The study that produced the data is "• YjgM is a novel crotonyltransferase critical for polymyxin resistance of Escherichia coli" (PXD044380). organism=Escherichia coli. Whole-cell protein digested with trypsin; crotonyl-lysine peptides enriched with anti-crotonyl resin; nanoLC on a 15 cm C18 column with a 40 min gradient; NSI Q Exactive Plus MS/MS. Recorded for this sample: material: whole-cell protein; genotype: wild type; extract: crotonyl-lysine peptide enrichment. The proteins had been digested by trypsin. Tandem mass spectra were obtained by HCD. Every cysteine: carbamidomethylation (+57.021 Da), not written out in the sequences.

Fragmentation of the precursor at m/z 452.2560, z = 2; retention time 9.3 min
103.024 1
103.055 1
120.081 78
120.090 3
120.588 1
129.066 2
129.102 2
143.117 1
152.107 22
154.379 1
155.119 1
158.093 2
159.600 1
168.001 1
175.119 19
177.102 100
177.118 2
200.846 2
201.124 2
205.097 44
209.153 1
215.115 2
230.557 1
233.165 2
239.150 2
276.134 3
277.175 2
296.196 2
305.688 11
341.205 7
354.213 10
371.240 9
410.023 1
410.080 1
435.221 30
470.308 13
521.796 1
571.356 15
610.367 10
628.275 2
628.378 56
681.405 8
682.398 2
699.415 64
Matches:
1. GFAGTVK[Crotonyl]R (99%)
Modifications: crotonylation on K7
Elemental formula: C41H66N12O11
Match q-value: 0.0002
Source protein: Large ribosomal subunit protein uL3 (rplC, P60440)
Order taken from the database: G1-F2
Fragment annotation: 120.08 [immonium F] | 129.07 [int(AG)] | 158.09 [y1-NH3] | 175.12 [y1] | 177.10 [a2] | 201.12 [int(TV)] | 205.10 [b2] | 276.13 [b3] | 277.18 [y4-H2O++] | 296.20 [int(VK[Crotonyl])] | 305.69 [y5-H2O++] | 341.21 [y6-H2O++] | 354.21 [y2-NH3] | 371.24 [y2] | 470.31 [y3] | 571.36 [y4] | 610.37 [y5-H2O] | 628.38 [y5] | 681.41 [y6-H2O] | 699.42 [y6]